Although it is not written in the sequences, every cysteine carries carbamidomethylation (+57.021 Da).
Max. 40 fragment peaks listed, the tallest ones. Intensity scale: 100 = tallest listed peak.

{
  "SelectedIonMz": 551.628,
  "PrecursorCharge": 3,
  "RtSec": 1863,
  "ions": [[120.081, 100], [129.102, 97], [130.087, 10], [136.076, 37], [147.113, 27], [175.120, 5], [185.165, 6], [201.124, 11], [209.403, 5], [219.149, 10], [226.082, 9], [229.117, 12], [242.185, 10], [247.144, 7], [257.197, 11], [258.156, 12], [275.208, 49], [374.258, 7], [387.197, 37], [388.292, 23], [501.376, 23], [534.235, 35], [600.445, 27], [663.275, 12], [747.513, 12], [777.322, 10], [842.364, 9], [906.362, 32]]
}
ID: RTEM(ox)ENEFVLIKK 0.99
Mods: oxidation on M4; Molecular formula: C72H121N19O23S; Calculated mass: 1651.8603 Da; Share of listed intensity explained: 87%; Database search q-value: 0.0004; Protein: Keratin, type II cytoskeletal 8 (KRT8, P05787); Organism: Homo sapiens; Observed mass: 1651.862 Da; Order not fixed by the main ion series: R1-T2
Explained peaks: imm(F) 120.08; y1-H2O 129.10; y1-NH3 130.09; y1 147.11; internal FV-CO 219.15; internal IK 242.19; internal FV 247.14; y2-H2O 257.20; b2 258.16; y2 275.21; y6^2+ 374.26; b3 387.20; y3 388.29; y4 501.38; b4 534.24; y5 600.45; b5 663.28; y6 747.51; b6 777.32; b7-CH4SO 842.36; b7 906.36

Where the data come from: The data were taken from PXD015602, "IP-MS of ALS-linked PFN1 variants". Material from Homo sapiens was analysed. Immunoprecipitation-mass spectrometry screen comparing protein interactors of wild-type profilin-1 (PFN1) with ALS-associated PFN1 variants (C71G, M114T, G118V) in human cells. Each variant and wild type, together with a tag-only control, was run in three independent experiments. Proteins were cut into peptides with trypsin. Run on Q Exactive, fragmented with HCD.